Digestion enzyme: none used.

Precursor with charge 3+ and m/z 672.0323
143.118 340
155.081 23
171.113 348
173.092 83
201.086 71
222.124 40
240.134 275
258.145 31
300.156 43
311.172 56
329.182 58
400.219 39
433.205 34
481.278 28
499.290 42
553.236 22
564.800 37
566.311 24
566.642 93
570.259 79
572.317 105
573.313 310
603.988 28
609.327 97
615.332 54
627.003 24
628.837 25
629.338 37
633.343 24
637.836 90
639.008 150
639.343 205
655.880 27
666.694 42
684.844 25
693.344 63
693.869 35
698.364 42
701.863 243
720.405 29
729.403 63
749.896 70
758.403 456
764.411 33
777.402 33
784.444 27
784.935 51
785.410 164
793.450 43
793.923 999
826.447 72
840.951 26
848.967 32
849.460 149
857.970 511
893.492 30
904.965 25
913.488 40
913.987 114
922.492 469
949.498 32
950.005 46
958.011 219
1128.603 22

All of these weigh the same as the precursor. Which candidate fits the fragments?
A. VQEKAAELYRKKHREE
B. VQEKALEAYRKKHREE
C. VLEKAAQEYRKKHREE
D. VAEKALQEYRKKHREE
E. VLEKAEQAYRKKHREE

VAEKALQEYRKKHREE (D). The counts of b and y ions that match are 6 for A, 6 for B, 8 for C, 15 for D and 6 for E.

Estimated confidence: 99%
Fragment assignments:
143.12 a2
171.11 b2
173.09 internal AE-CO
201.09 internal AE
240.13 internal EK-H2O
258.15 internal EK
300.16 b3
311.17 internal AEK-H2O
329.18 internal AEK
400.22 internal AEKA
433.21 y3
481.28 b5-H2O
499.29 b5
553.24 y4-NH3
564.80 y8-NH3++
570.26 y4
572.32 y13+++
573.31 y8++
615.33 y14+++
637.84 y9++
639.01 y15+++
639.34 y15+++ isotope
693.34 y10-NH3++
698.36 y5
701.86 y10++
749.90 y11-NH3++
758.40 y11++
785.41 y12-NH3++
793.92 y12++
826.45 y6
848.97 y13-H2O++
849.46 y13-NH3++
857.97 y13++
913.49 y14-H2O++
913.99 y14-NH3++
922.49 y14++
949.50 y15-NH3++
950.01 y15-NH3++ isotope
958.01 y15++